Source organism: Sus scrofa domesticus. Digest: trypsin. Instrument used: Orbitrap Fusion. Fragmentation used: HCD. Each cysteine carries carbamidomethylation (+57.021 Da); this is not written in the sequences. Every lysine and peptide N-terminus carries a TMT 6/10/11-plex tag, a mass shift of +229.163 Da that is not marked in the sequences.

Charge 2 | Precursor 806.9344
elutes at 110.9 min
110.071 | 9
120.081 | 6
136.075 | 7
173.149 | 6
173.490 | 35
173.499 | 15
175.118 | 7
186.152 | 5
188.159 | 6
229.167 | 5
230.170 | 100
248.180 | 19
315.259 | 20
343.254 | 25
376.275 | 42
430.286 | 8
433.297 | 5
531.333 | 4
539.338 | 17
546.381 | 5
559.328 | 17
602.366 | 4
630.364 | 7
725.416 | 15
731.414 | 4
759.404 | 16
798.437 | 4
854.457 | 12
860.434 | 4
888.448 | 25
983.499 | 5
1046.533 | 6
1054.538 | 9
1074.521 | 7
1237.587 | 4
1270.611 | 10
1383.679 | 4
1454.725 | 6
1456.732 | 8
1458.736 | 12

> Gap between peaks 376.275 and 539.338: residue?
The gap comes to 163.063. The residue that fits is tyrosine (Y), residue mass 163.063.

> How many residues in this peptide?
It has 9 residues.

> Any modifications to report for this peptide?
No modifications to list.

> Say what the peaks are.
136.075 is immonium Y; 230.170 is intact tag; 315.259 is a1+; 343.254 is b1+; 376.275 is y1+; 430.286 is b2+; 531.333 is a3+; 539.338 is y2+; 559.328 is b3+; 602.366 is a4+; 630.364 is b4+; 725.416 is y3+; 731.414 is a5+; 759.404 is b5+; 854.457 is y4+; 888.448 is b6+; 983.499 is y5+; 1046.533 is a7+; 1054.538 is y6+; 1074.521 is b7+; 1237.587 is b8+; 1270.611 is y8+

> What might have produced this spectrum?
* ISEAEEWYK (0.99)

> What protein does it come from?
Desmin (DES, P02540), residues 290 to 298 (not unique: other genes encoding it, 1).

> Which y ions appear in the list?
y1, y2, y3, y4, y5, y6 and y8.

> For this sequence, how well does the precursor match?
The theoretical m/z is 806.9348, which gives an error of -0.5 ppm.